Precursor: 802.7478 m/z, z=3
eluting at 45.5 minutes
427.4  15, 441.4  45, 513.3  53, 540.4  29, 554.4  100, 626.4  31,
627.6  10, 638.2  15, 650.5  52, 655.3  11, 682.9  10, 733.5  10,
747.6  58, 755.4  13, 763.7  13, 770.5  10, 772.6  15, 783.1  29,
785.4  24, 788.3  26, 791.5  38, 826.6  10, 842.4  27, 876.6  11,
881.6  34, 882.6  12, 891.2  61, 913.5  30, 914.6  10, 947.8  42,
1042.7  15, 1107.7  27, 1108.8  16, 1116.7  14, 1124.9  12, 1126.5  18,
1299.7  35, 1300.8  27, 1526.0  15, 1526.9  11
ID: (+229.16)-RTPAPEPEPC(+57.02)EASELPAK(+42.01)R - high, 99%
Modified residues: a TMT 6/10/11-plex tag on the N-terminus, carbamidomethylation on C10 and acetylation on K18; Chemical formula: C100[13C]4H169N28[15N]O34S; Calculated mass: 2405.2212 Da; Matched intensity: 76%; Bond coverage: 10 of 18; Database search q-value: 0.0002; Protein: Cip1-interacting zinc finger protein (CIZ1, Q9ULV3); Protein positions: 243-261; Stretches of unproven order: R1-A4, P5-E6, P7-E8, P9-C10, P16-K18
Fragment assignments:
m/z 513.3: y4
m/z 626.4: y5
m/z 755.4: y6
m/z 842.4: y7
m/z 913.5: y8
m/z 1042.7: y9
m/z 1299.7: y11
m/z 650.5: y11 2+
m/z 763.7: y13 2+
m/z 876.6: y15 2+
m/z 881.6: b6
m/z 441.4: b6 2+
m/z 1107.7: b8
m/z 554.4: b8 2+
m/z 682.9: b10 2+
m/z 747.6: b11 2+
m/z 783.1: b12 2+
m/z 826.6: b13 2+
m/z 891.2: b14 2+
m/z 947.8: b15 2+
m/z 1116.7: b18 2+
m/z 627.6: y5 isotope
m/z 882.6: b6 isotope
m/z 914.6: y8 isotope
m/z 1108.8: b8 isotope
m/z 1300.8: y11 isotope

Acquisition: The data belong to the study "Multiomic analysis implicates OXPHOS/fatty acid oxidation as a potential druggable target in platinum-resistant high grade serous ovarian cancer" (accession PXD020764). The analysed material came from Homo sapiens. Recorded for this sample: material: cells; health: high grade serous ovarian cancer; extract: acetyl-lysine peptide enrichment (acetylome); multiplexed conditions: cell line pairs (platinum-sensitive and resistant), carboplatin 8 h, 24 h or vehicle, plus bridge channel. The proteins had been digested by trypsin. Acquisition details: instrument Orbitrap Fusion, fragmentation CID. Low-resolution MS/MS; allow 0.5 m/z on fragment masses.